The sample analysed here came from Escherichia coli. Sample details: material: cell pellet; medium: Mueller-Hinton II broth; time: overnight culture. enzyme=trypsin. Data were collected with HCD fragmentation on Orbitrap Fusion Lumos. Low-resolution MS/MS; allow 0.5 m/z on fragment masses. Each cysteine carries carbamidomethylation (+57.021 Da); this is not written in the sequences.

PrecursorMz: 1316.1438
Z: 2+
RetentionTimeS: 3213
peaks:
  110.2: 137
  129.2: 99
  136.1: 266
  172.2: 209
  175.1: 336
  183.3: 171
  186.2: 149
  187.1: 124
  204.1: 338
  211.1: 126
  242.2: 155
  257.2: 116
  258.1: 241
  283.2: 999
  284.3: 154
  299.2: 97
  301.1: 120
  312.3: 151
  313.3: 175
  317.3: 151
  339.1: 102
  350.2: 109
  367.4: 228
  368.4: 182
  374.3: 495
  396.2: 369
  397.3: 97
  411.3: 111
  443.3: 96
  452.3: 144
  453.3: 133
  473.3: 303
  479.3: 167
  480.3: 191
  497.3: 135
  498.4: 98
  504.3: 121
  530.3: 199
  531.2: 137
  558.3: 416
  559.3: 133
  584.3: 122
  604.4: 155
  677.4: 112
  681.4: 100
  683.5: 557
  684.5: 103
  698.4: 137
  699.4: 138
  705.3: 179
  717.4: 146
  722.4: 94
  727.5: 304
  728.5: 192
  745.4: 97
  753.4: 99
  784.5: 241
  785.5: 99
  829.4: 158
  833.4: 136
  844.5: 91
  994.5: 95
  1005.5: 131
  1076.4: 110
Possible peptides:
- DAAYHFQGDADNDQLSVTPLVGLGK (confidence 0.99)
Mods: none; Formula: C115H175N31O40; Monoisotopic mass: 2630.2613 Da; Precursor mass error: +4.5 ppm; Intensity explained: 38%; Cleavages seen: 12 of 24; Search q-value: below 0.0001; Species: Escherichia coli; Observed mass: 2630.273 Da; Residues the ladder does not order: D1-A3, Y4-H5, G8-D9, D11-V17, P19-L20, G24-K25
Assigned peaks: 683.5 [y7], 374.3 [y4], 558.3 [b5], 204.1 [y2], 473.3 [y5], 136.1 [imm. Y], 784.5 [y8], 258.1 [b3], 705.3 [b6], 317.3 [y3], 186.2 [y2-H2O], 110.2 [imm. H], 833.4 [b7], 559.3 [b5 iso1], 1005.5 [b9], 677.4 [a6], 1076.4 [b10], 684.5 [y7 iso1], 129.2 [y1-H2O], 785.5 [y8 iso1], 299.2 [y3-H2O]